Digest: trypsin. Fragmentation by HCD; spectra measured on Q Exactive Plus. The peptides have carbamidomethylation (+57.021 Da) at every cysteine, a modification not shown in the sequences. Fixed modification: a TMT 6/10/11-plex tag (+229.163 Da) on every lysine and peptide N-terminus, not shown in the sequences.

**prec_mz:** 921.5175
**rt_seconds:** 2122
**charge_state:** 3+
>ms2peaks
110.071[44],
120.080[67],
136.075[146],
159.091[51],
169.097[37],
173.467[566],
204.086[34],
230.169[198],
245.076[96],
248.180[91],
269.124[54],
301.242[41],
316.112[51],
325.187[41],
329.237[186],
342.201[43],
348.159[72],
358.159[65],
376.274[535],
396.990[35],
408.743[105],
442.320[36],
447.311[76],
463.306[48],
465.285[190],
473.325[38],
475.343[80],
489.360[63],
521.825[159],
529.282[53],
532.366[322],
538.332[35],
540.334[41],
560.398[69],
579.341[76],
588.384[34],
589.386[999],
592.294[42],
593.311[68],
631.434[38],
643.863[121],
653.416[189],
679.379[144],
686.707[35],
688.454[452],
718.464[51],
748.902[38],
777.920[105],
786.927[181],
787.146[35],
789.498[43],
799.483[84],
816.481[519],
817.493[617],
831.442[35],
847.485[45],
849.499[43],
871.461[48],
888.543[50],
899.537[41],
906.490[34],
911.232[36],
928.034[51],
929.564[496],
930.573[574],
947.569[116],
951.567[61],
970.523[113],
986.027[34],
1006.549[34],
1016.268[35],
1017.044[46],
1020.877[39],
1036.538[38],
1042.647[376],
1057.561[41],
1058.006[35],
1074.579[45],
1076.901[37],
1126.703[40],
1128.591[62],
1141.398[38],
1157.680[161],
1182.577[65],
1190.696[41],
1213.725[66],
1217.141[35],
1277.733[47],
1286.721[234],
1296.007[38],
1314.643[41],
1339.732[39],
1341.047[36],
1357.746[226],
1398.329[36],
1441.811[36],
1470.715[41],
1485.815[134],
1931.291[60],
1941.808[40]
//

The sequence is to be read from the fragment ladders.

The neutral mass of the precursor (m/z 921.5175, 3+) is 2761.531 Da.

The y ladder begins at 19.018 (water plus a proton) and is read from the C-terminus:
y1 376.274: +357.256 = K(+229.16)
y2 475.343: +99.069 = V
y3 532.366: +57.023 = G
y4 589.386: +57.020 = G
y5 688.454: +99.068 = V
y6 817.493: +129.039 = E
y7 930.573: +113.080 = L/I
y9 1190.696: +260.123 = tentatively L/I + M(+15.99), or P + Y, order unknown
y10 1277.733: +87.037 = S
Subtracting the last y ion from MH+: 1484.80 = a gap that this step does not resolve

b ions read from the N-terminal end; the starting point is a proton (1.007):
b1 329.237: +328.230 = V with the terminal +229.16
b3 540.334: +211.097 = tentatively N + P, order unknown
b4 653.416: +113.082 = L/I
b5 816.481: +163.065 = Y
b6 929.564: +113.083 = L/I
b7 1042.647: +113.083 = L/I
b8 1157.680: +115.033 = D
b9 1286.721: +129.041 = E
b10 1357.746: +71.025 = A
b11 1485.815: +128.069 = Q

Combined: V[211.097 Da]LYLLDEAQS[260.123 Da]LEVGGVK. These steps give only the mass of each gap. Any L could be I.

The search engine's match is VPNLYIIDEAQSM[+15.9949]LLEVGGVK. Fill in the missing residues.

The gap of 211.097 is PN, calculated 211.096.
The gap of 260.123 is M[+15.9949]L, calculated 260.119.
Total: 2761.534 Da calculated, 2761.531 Da from the precursor.

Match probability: 0.99
Explained peaks: {"immonium Y": 136.075, "tag ion": 230.169, "internal-DE": 245.076, "a1": 301.242, "internal-DEA": 316.112, "internal-PNL": 325.187, "b1": 329.237, "internal-IID": 342.201, "internal-SM[+15.9949]L": 348.159, "internal-IDE": 358.159, "y1": 376.274, "y2": 475.343, "y3": 532.366, "b3": 540.334, "y4": 589.386, "b4": 653.416, "y5": 688.454, "y6-H2O": 799.483, "b5": 816.481, "y6": 817.493, "b6": 929.564, "y7": 930.573, "b7": 1042.647, "y9-CH4SO": 1126.703, "b8": 1157.680, "y9": 1190.696, "y10-CH4SO": 1213.725, "y10": 1277.733, "b9": 1286.721, "b10-H2O": 1339.732, "b10": 1357.746, "b11": 1485.815}